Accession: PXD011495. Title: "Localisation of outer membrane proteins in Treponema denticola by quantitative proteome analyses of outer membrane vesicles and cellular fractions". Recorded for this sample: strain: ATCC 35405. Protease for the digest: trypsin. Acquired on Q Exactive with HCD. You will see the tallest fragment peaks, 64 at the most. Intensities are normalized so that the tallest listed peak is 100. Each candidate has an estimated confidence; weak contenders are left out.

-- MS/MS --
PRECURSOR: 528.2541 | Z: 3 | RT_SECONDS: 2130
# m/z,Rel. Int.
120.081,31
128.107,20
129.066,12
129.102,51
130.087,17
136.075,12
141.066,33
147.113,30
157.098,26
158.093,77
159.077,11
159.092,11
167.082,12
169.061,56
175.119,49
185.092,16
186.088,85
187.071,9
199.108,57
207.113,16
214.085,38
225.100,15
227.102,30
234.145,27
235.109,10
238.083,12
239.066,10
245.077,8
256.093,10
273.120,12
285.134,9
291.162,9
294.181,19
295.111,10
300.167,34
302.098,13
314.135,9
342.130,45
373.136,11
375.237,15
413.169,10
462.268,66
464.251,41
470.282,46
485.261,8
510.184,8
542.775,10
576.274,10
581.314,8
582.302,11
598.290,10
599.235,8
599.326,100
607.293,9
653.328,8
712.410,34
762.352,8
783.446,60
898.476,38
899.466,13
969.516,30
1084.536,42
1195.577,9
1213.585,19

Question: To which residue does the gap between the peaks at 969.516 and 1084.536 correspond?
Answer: Gap: 115.020 | Match: aspartate (D) | Residue mass: 115.027

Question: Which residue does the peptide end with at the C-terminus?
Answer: Arginine, symbol R.

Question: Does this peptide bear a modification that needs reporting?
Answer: No modifications to list.

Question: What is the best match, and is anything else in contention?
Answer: NASPEDADAIHSSIR 0.99

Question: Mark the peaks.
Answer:
m/z 141.07: internal AS-H2O
m/z 157.10: internal SP-CO
m/z 158.09: a2
m/z 159.08: internal AS
m/z 167.08: internal SP-H2O
m/z 169.06: b2-NH3
m/z 175.12: y1
m/z 185.09: internal SP
m/z 186.09: b2
m/z 187.07: internal DA
m/z 199.11: internal PE-CO
m/z 225.10: internal HS
m/z 227.10: internal PE
m/z 245.08: internal ED
m/z 256.09: b3-NH3
m/z 273.12: b3
m/z 291.16: y5-H2O 2+
m/z 300.17: y5 2+
m/z 302.10: internal DAD
m/z 314.14: internal SPE
m/z 342.13: internal PED
m/z 373.14: internal DADA
m/z 375.24: y3
m/z 413.17: internal PEDA
m/z 462.27: y4
m/z 485.26: y9 2+
m/z 542.78: y10 2+
m/z 581.31: y5-H2O
m/z 582.30: y5-NH3
m/z 598.29: y11-H2O 2+
m/z 599.24: internal PEDADA
m/z 599.33: y5
m/z 607.29: y11 2+
m/z 712.41: y6
m/z 783.45: y7
m/z 898.48: y8
m/z 969.52: y9
m/z 1084.54: y10
m/z 1195.58: y11-H2O
m/z 1213.59: y11

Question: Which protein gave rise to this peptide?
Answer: Triosephosphate isomerase (tpiA, Q73NB9), residues 176 to 190.

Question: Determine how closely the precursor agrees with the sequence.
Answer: The calculated m/z equals 528.2534; accordingly, the error equals +1.4 ppm.